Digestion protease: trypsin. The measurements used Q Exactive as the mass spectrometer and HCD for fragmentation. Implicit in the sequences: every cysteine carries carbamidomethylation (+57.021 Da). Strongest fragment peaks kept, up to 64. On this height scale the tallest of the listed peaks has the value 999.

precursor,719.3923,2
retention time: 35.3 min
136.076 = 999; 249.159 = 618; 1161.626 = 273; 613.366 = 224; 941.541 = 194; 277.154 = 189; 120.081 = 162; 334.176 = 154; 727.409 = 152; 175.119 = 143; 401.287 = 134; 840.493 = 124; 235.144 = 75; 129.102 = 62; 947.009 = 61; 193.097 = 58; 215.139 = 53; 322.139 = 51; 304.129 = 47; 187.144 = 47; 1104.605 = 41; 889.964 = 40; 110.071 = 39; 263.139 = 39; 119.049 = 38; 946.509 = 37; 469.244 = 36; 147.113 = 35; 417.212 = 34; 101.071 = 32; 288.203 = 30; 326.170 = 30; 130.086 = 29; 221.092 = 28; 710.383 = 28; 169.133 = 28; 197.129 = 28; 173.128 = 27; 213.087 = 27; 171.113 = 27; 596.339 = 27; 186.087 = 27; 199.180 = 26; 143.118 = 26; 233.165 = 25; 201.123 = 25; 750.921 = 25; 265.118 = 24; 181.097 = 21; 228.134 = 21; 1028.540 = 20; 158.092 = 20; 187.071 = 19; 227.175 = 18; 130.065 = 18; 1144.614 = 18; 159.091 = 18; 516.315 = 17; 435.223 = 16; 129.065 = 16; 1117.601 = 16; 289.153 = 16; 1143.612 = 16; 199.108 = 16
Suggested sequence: YLGYTLNPDLIR (0.99)
Error: +2.6 ppm; Share of listed intensity explained: 79%; Cleavages seen: 10 of 11; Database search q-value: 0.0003; Order not shown by the fragments: Y1-L2
Peak assignments:
136.08,imm. Y
143.12,int(LG-CO)
158.09,y1-NH3
171.11,int(LG)
175.12,y1
187.14,int(TL-CO)
193.10,int(GY-CO)
197.13,int(TL-H2O)
199.18,int(LI-CO)
213.09,int(PD)
215.14,int(TL)
221.09,int(GY)
227.18,int(LI)
228.13,int(LN)
249.16,a2
265.12,int(YT)
277.15,b2
288.20,y2
304.13,int(GYT-H2O)
322.14,int(GYT)
326.17,int(PDL)
334.18,b3
401.29,y3
435.22,int(LGYT)
516.32,y4
596.34,y5-NH3
613.37,y5
710.38,prec-H2O++
727.41,y6
840.49,y7
941.54,y8
1104.61,y9
1143.61,y10-H2O
1144.61,y10-H2O isotope
1161.63,y10